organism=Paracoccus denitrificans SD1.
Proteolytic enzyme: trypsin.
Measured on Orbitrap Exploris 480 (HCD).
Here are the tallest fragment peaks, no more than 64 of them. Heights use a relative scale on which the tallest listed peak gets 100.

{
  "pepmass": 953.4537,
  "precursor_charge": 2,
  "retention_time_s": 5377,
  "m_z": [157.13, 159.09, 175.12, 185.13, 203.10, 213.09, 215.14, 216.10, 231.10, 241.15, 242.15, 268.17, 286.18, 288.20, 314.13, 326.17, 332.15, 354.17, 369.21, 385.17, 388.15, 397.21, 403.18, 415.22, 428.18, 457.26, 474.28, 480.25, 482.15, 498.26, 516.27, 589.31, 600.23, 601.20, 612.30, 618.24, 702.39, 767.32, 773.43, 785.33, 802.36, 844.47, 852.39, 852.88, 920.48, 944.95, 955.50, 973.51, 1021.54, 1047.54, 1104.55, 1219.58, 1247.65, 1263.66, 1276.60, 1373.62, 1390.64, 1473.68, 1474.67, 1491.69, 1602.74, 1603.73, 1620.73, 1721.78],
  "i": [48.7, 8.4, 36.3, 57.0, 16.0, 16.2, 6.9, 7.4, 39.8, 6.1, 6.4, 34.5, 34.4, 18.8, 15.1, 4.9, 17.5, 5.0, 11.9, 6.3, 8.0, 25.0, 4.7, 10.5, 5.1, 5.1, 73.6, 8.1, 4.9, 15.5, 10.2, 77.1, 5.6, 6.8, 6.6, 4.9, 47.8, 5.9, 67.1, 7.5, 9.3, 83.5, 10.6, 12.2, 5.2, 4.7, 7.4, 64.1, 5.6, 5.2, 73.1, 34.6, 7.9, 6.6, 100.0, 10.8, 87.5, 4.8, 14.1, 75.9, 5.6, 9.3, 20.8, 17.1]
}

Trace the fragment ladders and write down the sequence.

Precursor m/z 953.4537, charge 2+, neutral mass 1904.893 Da.

y ions in order from the C-terminus, measured from water plus a proton (19.018):
y1 175.12: +156.10 = R
y2 288.20: +113.08 = L/I
y3 474.28: +186.08 = W
y4 589.31: +115.03 = D
y5 702.39: +113.08 = L/I
y6 773.43: +71.04 = A
y7 844.47: +71.04 = A
y8 973.51: +129.04 = E
y9 1104.55: +131.04 = M
y10 1219.58: +115.03 = D
y11 1276.60: +57.02 = G
y12 1390.64: +114.04 = N
y13 1491.69: +101.05 = T
y14 1620.73: +129.04 = E
y15 1721.78: +101.05 = T
MH+ minus the last y ion: 184.12 = a gap that could be A + L/I

Reading from the N-terminal end, the b series starts at a proton (1.007):
b2 185.13: +184.12 = a gap that could be A + L/I
b3 286.18: +101.05 = T
b4 415.22: +129.04 = E
b5 516.27: +101.05 = T
b 802.36: +286.09 = a gap, not read here

Sequence with mass gaps: [184.12 Da]TETNGDMEAALDWLR. Each L may be isoleucine.

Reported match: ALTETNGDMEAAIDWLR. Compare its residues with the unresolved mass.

184.12 = AL (calculated 184.121)
The peptide's calculated mass is 1904.894 Da.

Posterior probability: 99%
Explained peaks:
m/z 157.13: a2
m/z 159.09: imm. W
m/z 175.12: y1
m/z 185.13: b2
m/z 203.10: internal TE-CO
m/z 213.09: internal TE-H2O
m/z 215.14: internal LT
m/z 216.10: internal TN
m/z 231.10: internal TE
m/z 268.17: b3-H2O
m/z 286.18: b3
m/z 288.20: y2
m/z 314.13: internal TET-H2O
m/z 332.15: internal TET
m/z 388.15: internal TNGD
m/z 397.21: b4-H2O
m/z 415.22: b4
m/z 474.28: y3
m/z 498.26: b5-H2O
m/z 516.27: b5
m/z 589.31: y4
m/z 612.30: b6-H2O
m/z 702.39: y5
m/z 773.43: y6
m/z 785.33: b8-NH3
m/z 802.36: b8
m/z 844.47: y7
m/z 852.39: y15-H2O 2+
m/z 852.88: y15-NH3 2+
m/z 955.50: y8-H2O
m/z 973.51: y8
m/z 1104.55: y9
m/z 1219.58: y10
m/z 1276.60: y11
m/z 1373.62: y12-NH3
m/z 1390.64: y12
m/z 1473.68: y13-H2O
m/z 1474.67: y13-NH3
m/z 1491.69: y13
m/z 1620.73: y14
m/z 1721.78: y15